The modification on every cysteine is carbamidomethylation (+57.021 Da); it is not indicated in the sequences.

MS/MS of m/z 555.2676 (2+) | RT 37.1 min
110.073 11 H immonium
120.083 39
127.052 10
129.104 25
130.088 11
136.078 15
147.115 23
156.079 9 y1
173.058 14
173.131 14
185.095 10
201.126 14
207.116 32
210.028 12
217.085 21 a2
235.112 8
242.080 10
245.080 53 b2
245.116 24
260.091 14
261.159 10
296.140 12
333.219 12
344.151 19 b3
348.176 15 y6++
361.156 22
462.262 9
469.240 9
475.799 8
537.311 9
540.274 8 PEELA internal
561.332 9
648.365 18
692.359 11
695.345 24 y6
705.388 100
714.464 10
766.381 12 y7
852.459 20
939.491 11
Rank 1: DEVAPEELAH
ID confidence: near certain, 99%
Formula: C47H72N12O19; Calculated mass: 1108.5037 Da; Precursor error: +15.3 ppm; Explained intensity: 24%; Protein: Elongation factor Ts (tsf, A0A1D2K631); Location: 196-205; Precursor neutral mass: 1108.521 Da; Peptide ends: one end was not made by the enzyme; Residues the ladder does not order: D1-E2, P5-A9

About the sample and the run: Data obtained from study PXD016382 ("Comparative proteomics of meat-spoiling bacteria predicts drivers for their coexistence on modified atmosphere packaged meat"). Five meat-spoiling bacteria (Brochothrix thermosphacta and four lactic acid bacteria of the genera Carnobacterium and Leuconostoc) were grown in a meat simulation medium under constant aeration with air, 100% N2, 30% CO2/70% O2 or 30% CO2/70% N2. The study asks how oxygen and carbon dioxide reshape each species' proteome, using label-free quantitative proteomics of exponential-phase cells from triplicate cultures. Conditions of this sample: material: bacterial cells; medium: meat simulation medium; time: exponential growth phase. Proteolysis was carried out with trypsin. Instrument: Q Exactive HF-X, HCD.